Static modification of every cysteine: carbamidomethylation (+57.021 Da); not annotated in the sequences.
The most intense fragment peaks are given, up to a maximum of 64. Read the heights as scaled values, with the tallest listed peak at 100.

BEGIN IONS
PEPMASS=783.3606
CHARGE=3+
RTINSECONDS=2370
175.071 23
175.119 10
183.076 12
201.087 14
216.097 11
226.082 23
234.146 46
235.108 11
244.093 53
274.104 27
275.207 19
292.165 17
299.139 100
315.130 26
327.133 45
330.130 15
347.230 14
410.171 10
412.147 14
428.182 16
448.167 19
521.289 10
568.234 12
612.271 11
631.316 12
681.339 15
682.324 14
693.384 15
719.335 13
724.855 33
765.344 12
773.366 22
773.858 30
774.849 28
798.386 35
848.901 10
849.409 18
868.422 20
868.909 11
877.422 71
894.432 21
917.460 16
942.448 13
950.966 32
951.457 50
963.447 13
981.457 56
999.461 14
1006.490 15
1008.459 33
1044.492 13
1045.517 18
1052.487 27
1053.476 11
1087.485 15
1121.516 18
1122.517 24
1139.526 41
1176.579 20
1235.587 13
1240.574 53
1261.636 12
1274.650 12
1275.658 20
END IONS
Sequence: SSSADFGTFSTSQSHQTASTVSK
Estimated probability: 99%
Competing matches: none
Elemental formula: C97H150N28O40
Calculated monoisotopic mass: 2347.0564 Da
Error: +1.5 ppm
Intensity explained: 39%
Bond coverage: 12 of 22
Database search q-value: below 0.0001
Taxon: Mus musculus
Annotated peaks:
- 175.071: b2
- 234.146: y2
- 244.093: b3-18
- 274.104: internal-SAD
- 315.130: b4-18
- 448.167: b5
- 521.289: y5
- 681.339: y13(2+)
- 693.384: y7
- 724.855: y14(2+)
- 798.386: y15(2+)
- 848.901: y16(2+)
- 849.409: y16(2+) M+1
- 868.422: y17-18(2+)
- 868.909: y17-17(2+)
- 877.422: y17(2+)
- 942.448: y18-17(2+)
- 950.966: y18(2+)
- 999.461: y19-18(2+)
- 1008.459: y19(2+)
- 1045.517: y10
- 1087.485: y21(2+)
- 1122.517: y22-17(2+)
Probable co-eluting peptide: YYTSASGDEM(ox)VSLK [z=2] - b2 327.133, y3 347.230, b3 428.182, y9 981.457, y10 1052.487, y11 1139.526, y12 1240.574

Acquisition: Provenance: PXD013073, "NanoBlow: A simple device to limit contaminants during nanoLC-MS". The sample was taken from Mus musculus. Sample details: material: brain tryptic digest; dose: 100 ng peptide injected. Proteins were subjected to digestion with trypsin. The instrument in this experiment was Q Exactive; ions were fragmented by HCD.